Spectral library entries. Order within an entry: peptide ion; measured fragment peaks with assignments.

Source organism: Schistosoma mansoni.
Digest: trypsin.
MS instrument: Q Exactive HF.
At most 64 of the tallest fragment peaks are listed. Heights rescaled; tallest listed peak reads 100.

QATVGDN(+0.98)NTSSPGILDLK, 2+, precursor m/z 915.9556
129.101 15 y1-H2O
130.086 13 y1-NH3
136.076 5
147.113 27 y1
148.427 5
154.097 6
155.081 27 internal-PG
161.273 5
163.578 6
172.108 6 a2
173.128 26
200.103 36 b2
200.193 9
244.619 6
260.197 33 y2
265.951 6
283.140 26 b3-H2O
284.124 12 b3-NH3
301.150 32 b3
325.502 6
337.187 27
352.107 6
355.196 9 internal-SPGI
366.007 6
375.224 11 y3
382.208 10 b4-H2O
386.564 7
395.018 14
395.068 39
395.098 22
402.124 8 internal-GDN(+0.98)N
488.308 40 y4
496.277 42 internal-PGILD
524.603 8
549.816 8
554.260 8 b6-H2O
755.466 100 y7
835.163 12
842.499 27 y8
929.530 18 y9
1030.578 53 y10
1040.437 12
1094.786 12
1131.669 13
1144.621 40 y11
1259.643 44 y12
1374.674 17 y13
1431.689 49 y14
1580.129 80
1580.395 93
Certainty: 90%
Other contenders: QATVGDNN(+0.98)TSSPGILDLK, 5%

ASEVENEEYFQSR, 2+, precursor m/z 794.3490
112.603 4
120.081 2 F immonium
131.081 4 a2
136.076 2 Y immonium
141.065 12 b2-H2O
147.076 2
159.076 8 b2
166.398 2
175.118 12 y1
183.112 5
199.071 7 internal-SE-H2O
201.123 4 internal-EV-CO
217.082 5 internal-SE
229.118 11 internal-EV
239.288 2
244.092 3 internal-EN
262.151 11 y2
270.107 32 b3-H2O
288.118 26 b3
303.365 4
370.496 3
390.210 9 y3
391.817 4
399.588 19
537.279 18 y4
700.340 45 y5
730.392 7
743.980 4
769.428 5
829.384 32 y6
830.399 4
831.554 5
958.421 32 y7
962.433 5
1072.466 69 y8
1101.579 5
1122.473 5
1183.499 19 y9-H2O
1201.507 100 y9
1300.581 28 y10
1517.148 7
1598.318 51
Certainty: 99%

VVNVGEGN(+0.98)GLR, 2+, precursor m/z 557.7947
80.670 3
84.045 9 E-H2O immonium
84.081 20
86.097 77 L/I immonium
87.055 7 N immonium
102.055 7 E immonium
110.071 20
120.081 12
129.102 14
130.086 6
136.076 11
143.118 4 internal-GL-CO
147.113 11
158.092 3 y1-NH3
159.076 4 internal-GE-CO
169.097 4
171.112 3 internal-GL
171.149 45 a2
175.119 13 y1
185.165 4
186.123 23 internal-VN-CO
187.071 4 internal-GE
196.144 3
197.128 3
198.087 3
199.057 4
199.069 4
199.144 22 b2
199.180 20
214.118 16 internal-VN
231.112 9
248.161 6
249.123 10
274.187 4
284.171 3
311.145 3
313.186 28 b3
336.118 5
345.224 49 y3
362.203 4
383.165 3
402.550 3
402.581 4
414.245 4
442.239 3 y4-H2O
479.264 3
509.236 4
517.272 23 y5
602.326 8
604.836 3
622.321 3
628.323 20
646.314 11 y6
666.324 4
671.385 4
686.319 3
703.335 100 y7
772.437 3
774.396 5
802.404 21 y8
812.394 4
899.419 9 y9-NH3
916.447 66 y9
949.153 4
Certainty: 98%

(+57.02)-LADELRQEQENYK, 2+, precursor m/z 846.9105
120.045 3
122.543 4
124.815 3
128.102 6
130.086 12 y1-NH3
136.075 25 Y immonium
143.117 100 a1
147.058 4
147.113 24 y1
170.555 4
175.118 6
198.779 32
200.161 6
214.154 46 a2
237.759 4
242.149 16 b2
257.195 27
268.101 4
277.450 4
282.829 4
303.391 5
310.175 35 y2
316.113 5 internal-ADE
339.022 5
342.093 5
357.176 7 b3
385.208 5
392.488 5
399.221 4
407.192 6 y3-NH3
424.219 8 y3
539.038 5
632.498 5
664.638 6
755.408 19 b6
909.368 23
1010.849 8
1012.508 33 b8
1028.469 9
1069.979 8
1112.564 12 a9
1140.557 25 b9
1209.658 9
1230.321 10
1241.610 14 a10
1269.599 81 b10
1327.990 9
1355.649 12 a11
1383.639 60 b11
1451.683 10 y11
1455.671 9
1505.696 9 y12-NH3
1518.709 12
1522.711 16 y12
1527.867 11
1614.549 9
Certainty: 90%

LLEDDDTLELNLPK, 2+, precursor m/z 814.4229
112.607 6
114.357 3
120.081 44
121.140 3
122.131 3
124.680 3
125.604 3
128.122 4
129.102 9 y1-H2O
130.086 5 y1-NH3
136.075 8
147.112 10 y1
157.096 5
175.118 6
176.133 3
185.165 32
197.128 4
199.180 100 a2
200.139 5
213.159 31
214.653 4
215.138 8
227.175 30 b2
228.134 7
244.165 29 y2
257.726 4
262.117 6
299.060 6
343.233 12
357.175 4 internal-ELN
357.249 9 y3
360.228 5
392.908 7
394.628 7
394.681 13
394.722 14
394.759 19
394.786 12
471.292 11 y4
499.085 5
584.378 13 y5
627.331 8
648.346 24
671.249 7
689.264 11
713.416 18 y6
811.409 15
927.558 8 y8
967.493 17
970.562 35
1034.884 10
1043.584 7
1068.548 11
1153.645 12
1154.646 71
1272.615 15 y11
1401.670 64 y12
1578.513 46
1578.905 76
1579.145 55
Certainty: 99%